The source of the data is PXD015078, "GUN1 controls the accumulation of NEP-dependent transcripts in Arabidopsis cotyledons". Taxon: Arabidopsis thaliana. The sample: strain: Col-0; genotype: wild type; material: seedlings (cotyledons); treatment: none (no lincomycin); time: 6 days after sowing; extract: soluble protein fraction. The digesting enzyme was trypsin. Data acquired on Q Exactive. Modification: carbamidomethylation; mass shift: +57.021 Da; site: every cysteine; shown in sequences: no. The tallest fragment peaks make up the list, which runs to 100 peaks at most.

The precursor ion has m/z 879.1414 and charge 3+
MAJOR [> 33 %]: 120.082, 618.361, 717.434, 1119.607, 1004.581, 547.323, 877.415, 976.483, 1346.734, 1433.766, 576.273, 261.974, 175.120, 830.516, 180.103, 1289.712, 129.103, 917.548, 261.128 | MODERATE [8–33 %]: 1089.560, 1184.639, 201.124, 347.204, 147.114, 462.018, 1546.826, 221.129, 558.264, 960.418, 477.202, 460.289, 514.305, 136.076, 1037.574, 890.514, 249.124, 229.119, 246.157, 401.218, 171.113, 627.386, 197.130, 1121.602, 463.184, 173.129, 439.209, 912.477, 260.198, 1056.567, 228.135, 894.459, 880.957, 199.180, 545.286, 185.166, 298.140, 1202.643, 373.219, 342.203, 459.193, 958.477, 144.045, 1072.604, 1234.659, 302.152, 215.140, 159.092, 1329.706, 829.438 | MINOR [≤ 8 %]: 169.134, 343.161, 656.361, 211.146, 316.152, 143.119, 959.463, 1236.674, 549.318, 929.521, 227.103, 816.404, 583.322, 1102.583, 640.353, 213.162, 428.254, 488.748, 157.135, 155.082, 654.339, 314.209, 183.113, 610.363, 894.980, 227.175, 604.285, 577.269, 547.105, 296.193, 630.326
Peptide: LM[+15.9949]TDVPFGVLLSGGLDSSLVASITAR
Assignment confidence: 99%
Share of listed intensity explained: 69%
Bond coverage: 20 of 25
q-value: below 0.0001
Residues whose order the peaks leave open: L1-M2, T3-D4, P6-G8, G14-L15
Peak labels: 120.08 (imm. F), 143.12 (int(GL-CO)), 171.11 (int(GL)), 173.13 (int(LS-CO)), 175.12 (y1), 183.11 (int(LS-H2O)), 185.17 (int(VL-CO)), 197.13 (b2-CH4SO), 199.18 (int(LL-CO)), 201.12 (int(LS)), 213.16 (int(VL)), 215.14 (int(IT)), 227.18 (int(LL)), 228.14 (int(GGL)), 229.12 (int(LD)), 246.16 (y2), 261.13 (b2), 298.14 (int(TDV-H2O)), 302.15 (int(PFG)), 314.21 (int(LLS)), 316.15 (int(TDV)), 343.16 (int(GGLD)), 347.20 (y3), 401.22 (int(VPFG)), 459.19 (b4-H2O), 460.29 (y4), 477.20 (b4), 514.31 (int(PFGVL)), 547.32 (y5), 558.26 (b5-H2O), 576.27 (b5), 618.36 (y6), 627.39 (int(PFGVLL)), 717.43 (y7), 830.52 (y8), 877.42 (b8), 917.55 (y9), 958.48 (b9-H2O), 976.48 (b9), 1004.58 (y10), 1089.56 (b10), 1102.58 (y11-NH3), 1119.61 (y11), 1184.64 (b11-H2O), 1202.64 (b11), 1289.71 (y13), 1329.71 (y14-NH3), 1346.73 (y14), 1433.77 (y15)